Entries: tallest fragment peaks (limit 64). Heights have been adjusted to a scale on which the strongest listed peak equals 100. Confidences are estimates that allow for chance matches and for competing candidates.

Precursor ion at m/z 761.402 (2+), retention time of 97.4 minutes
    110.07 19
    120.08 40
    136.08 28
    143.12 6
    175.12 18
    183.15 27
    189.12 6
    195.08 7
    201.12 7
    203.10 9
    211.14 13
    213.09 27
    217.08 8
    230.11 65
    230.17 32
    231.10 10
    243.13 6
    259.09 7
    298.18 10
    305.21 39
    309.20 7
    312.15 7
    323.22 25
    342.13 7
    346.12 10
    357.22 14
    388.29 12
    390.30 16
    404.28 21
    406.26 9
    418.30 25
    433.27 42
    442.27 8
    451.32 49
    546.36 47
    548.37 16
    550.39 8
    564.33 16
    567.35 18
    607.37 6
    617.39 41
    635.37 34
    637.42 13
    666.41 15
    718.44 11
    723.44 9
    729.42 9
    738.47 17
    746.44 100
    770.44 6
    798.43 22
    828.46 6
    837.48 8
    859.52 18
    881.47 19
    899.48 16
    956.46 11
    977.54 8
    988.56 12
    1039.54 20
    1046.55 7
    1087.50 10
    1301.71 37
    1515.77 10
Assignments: 189.12 y2 +GL | 433.27 b1 +[TMTpro]-Q | 546.36 b2 +L | 617.39 b3 +A | 746.44 b4 +E | 859.52 b5 +L | 988.56 b6 +E | 718.44 a4 | 346.12 int. TED | 305.21 cleaved tag
What it could be:
* [TMTpro]-QLAELETEDGL (very high)
Modifications: a TMTpro tag on the N-terminus
Theoretical neutral mass: 1520.7895 Da
Explained intensity: 27%
From protein: Myotubularin-related protein 9 (Mtmr9, Q9Z2D0)
Taxon: Mus musculus
Residues whose order the peaks leave open: T7-D9, G10-L11

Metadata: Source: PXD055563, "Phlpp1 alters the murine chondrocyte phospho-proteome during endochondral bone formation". The sample was prepared from Mus musculus. The sample: material: chondrocytes; extract: total protein (unenriched); fraction: 10. Proteolysis: trypsin. These spectra were measured on Orbitrap Fusion Lumos.